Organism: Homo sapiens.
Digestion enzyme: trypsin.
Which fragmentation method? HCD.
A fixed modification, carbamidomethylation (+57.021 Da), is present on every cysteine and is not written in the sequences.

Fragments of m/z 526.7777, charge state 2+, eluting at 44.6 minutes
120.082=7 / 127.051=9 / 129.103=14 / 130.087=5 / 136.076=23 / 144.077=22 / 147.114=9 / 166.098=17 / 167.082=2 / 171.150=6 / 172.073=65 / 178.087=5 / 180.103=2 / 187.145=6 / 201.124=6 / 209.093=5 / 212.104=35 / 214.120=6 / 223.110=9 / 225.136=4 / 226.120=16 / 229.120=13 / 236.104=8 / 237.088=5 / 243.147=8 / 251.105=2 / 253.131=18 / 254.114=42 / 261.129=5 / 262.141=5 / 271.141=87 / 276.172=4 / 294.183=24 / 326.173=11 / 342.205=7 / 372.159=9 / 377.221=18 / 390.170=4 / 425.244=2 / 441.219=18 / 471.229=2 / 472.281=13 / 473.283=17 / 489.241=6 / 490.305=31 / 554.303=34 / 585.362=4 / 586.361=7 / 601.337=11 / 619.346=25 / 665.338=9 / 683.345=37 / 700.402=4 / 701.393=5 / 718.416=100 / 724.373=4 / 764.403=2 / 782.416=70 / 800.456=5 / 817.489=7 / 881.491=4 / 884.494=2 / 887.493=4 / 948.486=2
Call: NGVVELM(ox)FK - very high
Modified residues: oxidation on M7
Formula: C47H77N11O14S
Calculated monoisotopic mass: 1051.5372 Da
Bond coverage: 7 of 8
From protein: Cytosolic carboxypeptidase 1 (AGTPBP1, Q9UPW5)
Protein positions: 199-207
Explained peaks: 147.114 y(1); 294.183 y(2); 441.219 y(3); 554.303 y(4); 683.345 y(5); 782.416 y(6); 881.491 y(7); 172.073 b(2); 271.141 b(3); 129.103 y(1)-H2O; 130.087 y(1)-NH3; 276.172 y(2)-H2O; 377.221 y(3)-CH4SO; 490.305 y(4)-CH4SO; 619.346 y(5)-CH4SO; 665.338 y(5)-H2O; 718.416 y(6)-CH4SO; 764.403 y(6)-H2O; 817.489 y(7)-CH4SO; 253.131 b(3)-H2O; 254.114 b(3)-NH3; 144.077 a(2); 243.147 a(3); 201.124 VE-CO internal; 229.120 VE internal; 261.129 LM(ox) internal; 342.205 VEL internal; 372.159 ELM(ox)-H2O internal; 390.170 ELM(ox) internal; 489.241 VELM(ox) internal; 120.082 Imm-F